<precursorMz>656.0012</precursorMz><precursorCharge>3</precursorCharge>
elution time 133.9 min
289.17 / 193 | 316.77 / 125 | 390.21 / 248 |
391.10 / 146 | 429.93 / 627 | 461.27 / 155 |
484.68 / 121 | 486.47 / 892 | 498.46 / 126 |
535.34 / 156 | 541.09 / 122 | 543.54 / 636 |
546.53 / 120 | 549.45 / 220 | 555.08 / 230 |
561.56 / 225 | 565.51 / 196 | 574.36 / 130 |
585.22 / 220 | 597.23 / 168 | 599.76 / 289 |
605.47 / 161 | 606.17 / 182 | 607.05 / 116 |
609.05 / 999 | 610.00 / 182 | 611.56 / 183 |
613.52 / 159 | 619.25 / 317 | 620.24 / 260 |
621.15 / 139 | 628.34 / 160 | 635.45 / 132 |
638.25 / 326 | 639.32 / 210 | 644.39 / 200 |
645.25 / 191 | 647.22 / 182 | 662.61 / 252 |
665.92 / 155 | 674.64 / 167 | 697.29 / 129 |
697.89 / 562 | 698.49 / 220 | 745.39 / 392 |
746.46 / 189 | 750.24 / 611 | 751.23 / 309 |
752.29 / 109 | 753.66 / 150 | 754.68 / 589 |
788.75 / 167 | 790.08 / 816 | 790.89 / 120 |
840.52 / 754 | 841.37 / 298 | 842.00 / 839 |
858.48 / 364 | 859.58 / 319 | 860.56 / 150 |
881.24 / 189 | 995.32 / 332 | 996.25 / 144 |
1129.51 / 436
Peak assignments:
391.10,y3 +SER
619.25,y4 +C[Nethylmaleimide]
750.24,y5 +M
881.24,y6 +M
995.32,y7 +N
498.46,y7++
611.56,y9++ +LL
790.08,y12++ +FPI
535.34,b3 +[TMT6plex]-ASF
745.39,b5 +PI
858.48,b6 +L
486.47,b7++ +L
543.54,b8++ +N
609.05,b9++ +M
674.64,b10++ +M
840.52,b6-H2O
599.76,b9-H2O++
746.46,b5 iso1
751.23,y5 iso1
841.37,b6-H2O iso1
996.25,y7 iso1
Putative peptide: [TMT6plex]-ASFPILLNMMC[Nethylmaleimide]SER
Assignment confidence: 0.99
Other contenders: none close
Formula: C83[13C]4H141N20[15N]O24S3 | Theoretical neutral mass: 1964.9725 Da | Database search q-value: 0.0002 | Protein: Inositol 1,4,5-trisphosphate-gated calcium channel ITPR2 (Itpr2, Q9Z329) | Protein positions: 1350-1363 | Measured neutral mass: 1964.982 Da | Residues the ladder does not order: A1-S2, P4-I5, S12-R14

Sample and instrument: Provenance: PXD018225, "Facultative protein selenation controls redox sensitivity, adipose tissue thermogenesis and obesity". Biological source: Mus musculus. Digestion of the proteins employed trypsin. Instrument: LTQ Orbitrap Velos, CID. Low-resolution MS/MS; allow 0.5 m/z on fragment masses.